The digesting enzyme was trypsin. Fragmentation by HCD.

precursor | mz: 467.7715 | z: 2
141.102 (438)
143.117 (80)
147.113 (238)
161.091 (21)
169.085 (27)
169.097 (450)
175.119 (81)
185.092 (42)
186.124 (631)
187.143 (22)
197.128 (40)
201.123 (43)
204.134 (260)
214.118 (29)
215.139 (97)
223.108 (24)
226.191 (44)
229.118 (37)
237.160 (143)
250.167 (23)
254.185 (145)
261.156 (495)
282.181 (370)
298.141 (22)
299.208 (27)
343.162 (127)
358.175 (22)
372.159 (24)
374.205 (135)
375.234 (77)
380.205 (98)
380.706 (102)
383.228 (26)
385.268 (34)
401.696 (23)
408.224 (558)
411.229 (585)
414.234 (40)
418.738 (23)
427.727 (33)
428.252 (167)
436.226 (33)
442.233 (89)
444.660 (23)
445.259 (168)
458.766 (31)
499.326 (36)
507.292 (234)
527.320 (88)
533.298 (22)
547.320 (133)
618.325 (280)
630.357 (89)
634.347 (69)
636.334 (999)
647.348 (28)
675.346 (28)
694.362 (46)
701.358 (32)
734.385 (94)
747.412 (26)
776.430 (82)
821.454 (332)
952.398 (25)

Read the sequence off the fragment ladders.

Precursor m/z 467.7715 at 2+ works out to 933.528 Da neutral mass.

y-ion series, C-terminus onward, starting at 19.018 (water plus a proton):
y1 147.113: +128.095 = K
y2 204.134: +57.021 = G
y3 261.156: +57.022 = G
y4 408.224: +147.068 = F
y5 507.292: +99.068 = V
y6 636.334: +129.042 = E
y7 821.454: +185.120 = K(+57.02)
Intact peptide (MH+) less the final y ion: 113.08 = L/I

Beginning at a proton (1.007), read the b ions from the N-terminus:
b(n) 299.208: +298.201 = a gap of unknown composition
b(n) 428.252: +129.044 = E
b(n) 527.320: +99.068 = V

The peptide in the match is LK(cam)EVFGGK, at 933.528 Da by calculation. Note that the steps do not separate L from I.

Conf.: 0.90
Explained peaks: 147.113 = y1; 204.134 = y2; 261.156 = y3; 408.224 = y4; 507.292 = y5; 636.334 = y6; 821.454 = y7; 411.229 = y7++; 299.208 = b2; 428.252 = b3; 527.320 = b4; 186.124 = y2-H2O; 618.325 = y6-H2O; 282.181 = b2-NH3; 499.326 = a4; 458.766 = prec-H2O++; 201.123 = int. EV-CO; 229.118 = int. EV; 414.234 = int. K(cam)EV